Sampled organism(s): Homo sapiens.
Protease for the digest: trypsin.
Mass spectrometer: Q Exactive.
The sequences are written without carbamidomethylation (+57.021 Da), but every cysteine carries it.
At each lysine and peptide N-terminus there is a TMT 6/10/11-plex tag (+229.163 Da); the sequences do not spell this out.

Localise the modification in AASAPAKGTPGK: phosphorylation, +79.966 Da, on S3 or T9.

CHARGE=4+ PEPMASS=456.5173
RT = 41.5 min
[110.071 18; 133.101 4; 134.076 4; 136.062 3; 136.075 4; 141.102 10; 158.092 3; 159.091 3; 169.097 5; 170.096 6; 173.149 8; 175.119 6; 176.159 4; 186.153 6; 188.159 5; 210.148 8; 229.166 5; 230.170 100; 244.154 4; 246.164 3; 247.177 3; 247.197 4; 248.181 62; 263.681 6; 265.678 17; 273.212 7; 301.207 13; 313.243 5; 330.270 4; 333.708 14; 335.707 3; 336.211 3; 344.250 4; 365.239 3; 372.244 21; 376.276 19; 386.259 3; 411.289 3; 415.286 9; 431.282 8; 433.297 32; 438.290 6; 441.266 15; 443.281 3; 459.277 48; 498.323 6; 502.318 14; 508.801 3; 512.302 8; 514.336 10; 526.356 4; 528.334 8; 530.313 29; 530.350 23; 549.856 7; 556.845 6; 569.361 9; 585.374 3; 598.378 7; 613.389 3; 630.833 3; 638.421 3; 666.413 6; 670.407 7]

b3 at 459.277, b7 2+ at 528.334 and b4 at 530.313 will fit T9 but will not fit S3. T9 bears the modification, and the peptide is AASAPAKGT[Phospho]PGK.

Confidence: 99%
Interpreted peaks: 141.102 [int AP-CO]; 169.097 [int AP]; 230.170 [tag ion]; 265.678 [y3 2+]; 273.212 [a1]; 301.207 [b1]; 335.707 [y5-H3PO4 2+]; 344.250 [a2]; 372.244 [b2]; 376.276 [y1]; 415.286 [y2-H2O]; 431.282 [a3]; 433.297 [y2]; 441.266 [b3-H2O]; 459.277 [b3]; 502.318 [a4]; 512.302 [b4-H2O]; 514.336 [y6-H3PO4 2+]; 526.356 [int PAK]; 528.334 [b7 2+]; 530.313 [b4]; 530.350 [y3]; 549.856 [y7-H3PO4 2+]; 556.845 [b8 2+]; 598.378 [y8-H3PO4 2+]; 613.389 [y4-H3PO4]; 670.407 [y5-H3PO4]